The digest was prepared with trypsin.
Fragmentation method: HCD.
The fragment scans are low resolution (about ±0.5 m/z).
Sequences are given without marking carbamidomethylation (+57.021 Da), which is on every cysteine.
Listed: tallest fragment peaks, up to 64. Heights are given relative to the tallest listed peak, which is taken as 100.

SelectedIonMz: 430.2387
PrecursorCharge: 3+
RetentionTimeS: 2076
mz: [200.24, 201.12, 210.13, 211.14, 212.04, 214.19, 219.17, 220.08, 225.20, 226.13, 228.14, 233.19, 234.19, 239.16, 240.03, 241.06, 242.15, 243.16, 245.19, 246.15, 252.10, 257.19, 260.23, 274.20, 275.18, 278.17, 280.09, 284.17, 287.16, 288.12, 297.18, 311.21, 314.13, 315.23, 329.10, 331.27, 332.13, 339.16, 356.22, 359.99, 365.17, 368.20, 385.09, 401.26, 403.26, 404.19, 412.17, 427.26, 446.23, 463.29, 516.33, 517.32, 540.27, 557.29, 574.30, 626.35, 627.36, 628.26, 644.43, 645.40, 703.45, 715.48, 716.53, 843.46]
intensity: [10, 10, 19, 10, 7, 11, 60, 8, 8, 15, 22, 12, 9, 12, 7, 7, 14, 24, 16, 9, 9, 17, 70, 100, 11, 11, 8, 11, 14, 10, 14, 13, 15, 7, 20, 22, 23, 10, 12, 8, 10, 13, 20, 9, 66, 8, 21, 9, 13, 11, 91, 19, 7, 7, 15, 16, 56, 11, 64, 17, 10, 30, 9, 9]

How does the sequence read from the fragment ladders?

The neutral mass of the precursor (m/z 430.2387, 3+) is 1287.694 Da.

The y ions, taken from the C-terminus, build up from water plus a proton (19.018):
y2 274.20: +255.18 = possibly R + V
y3 403.26: +129.06 = E
y4 516.33: +113.07 = L/I
y5 644.43: +128.10 = K/Q
y6 715.48: +71.05 = A
y7 843.46: +127.98 = K/Q
Interval from the last y ion to the full peptide (MH+): 445.24 = an unresolved gap

b-ion ladder, read starting at the N-terminus, from a single proton (1.007):
b2 219.17: +218.16 = possibly A + F, or A + M(+15.99), or M + S
b3 332.13: +112.96 = L/I
b4 446.23: +114.10 = N
b5 574.30: +128.07 = K/Q

Sequence with mass gaps: {218.16}LN(K/Q)A(K/Q)LE{255.18}. L stands for leucine or isoleucine, which have the same mass.

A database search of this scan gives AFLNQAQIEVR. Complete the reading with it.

The gap of 218.16 is AF, calculated 218.106.
The gap of 255.18 is VR, calculated 255.170.
The whole peptide comes to 1287.694 Da, against 1287.694 measured.

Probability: 99%
Interpreted peaks: y_2 = 274.20; y_3 = 403.26; y_4 = 516.33; y_5 = 644.43; y_6 = 715.48; y_7 = 843.46; b_2 = 219.17; b_3 = 332.13; b_4 = 446.23; b_5 = 574.30; y_2-NH3 = 257.19; b_2-H2O = 201.12; b_5-NH3 = 557.29; b_6-H2O or y_5-NH3 = 627.36; y_3 M+1 = 404.19; y_4 M+1 = 517.32; y_6 M+1 = 716.53